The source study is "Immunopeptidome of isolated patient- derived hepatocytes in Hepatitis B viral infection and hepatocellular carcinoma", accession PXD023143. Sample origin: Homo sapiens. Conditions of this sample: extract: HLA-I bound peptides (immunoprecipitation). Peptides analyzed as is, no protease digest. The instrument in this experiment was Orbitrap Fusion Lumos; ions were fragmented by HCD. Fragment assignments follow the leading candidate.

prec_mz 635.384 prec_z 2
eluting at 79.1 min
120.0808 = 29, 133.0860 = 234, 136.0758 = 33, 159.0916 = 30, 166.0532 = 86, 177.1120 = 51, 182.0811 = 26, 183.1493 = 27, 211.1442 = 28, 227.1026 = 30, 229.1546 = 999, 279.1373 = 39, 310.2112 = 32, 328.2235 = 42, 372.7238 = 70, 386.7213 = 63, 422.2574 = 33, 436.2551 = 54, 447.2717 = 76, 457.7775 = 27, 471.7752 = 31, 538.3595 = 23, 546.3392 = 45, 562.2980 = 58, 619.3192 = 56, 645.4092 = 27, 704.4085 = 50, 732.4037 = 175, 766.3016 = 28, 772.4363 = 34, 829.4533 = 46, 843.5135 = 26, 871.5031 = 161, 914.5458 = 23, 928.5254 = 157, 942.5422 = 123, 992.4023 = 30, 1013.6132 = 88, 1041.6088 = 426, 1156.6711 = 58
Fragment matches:
| m/z | ion |
|---|---|
| 229.1546 | y2 |
| 328.2235 | y3 |
| 538.3595 | y5 |
| 1156.6711 | y11 |
| 732.4037 | b7 |
| 829.4533 | b8 |
| 942.5422 | b9 |
| 471.7752 | b9^2+ |
| 1041.6088 | b10 |
| 211.1442 | y2-18 |
| 310.2112 | y3-18 |
| 704.4085 | a7 |
| 914.5458 | a9 |
| 1013.6132 | a10 |
| 227.1026 | internal PE |
| 447.2717 | internal VHPL |
| 562.2980 | internal PEVVH |
Peptide candidates:
1) IGPEVVHPLVPL | 90%
Elemental formula: C61H100N14O15
Monoisotopic mass: 1268.7493 Da
Organism: Homo sapiens
Precursor neutral mass: 1268.753 Da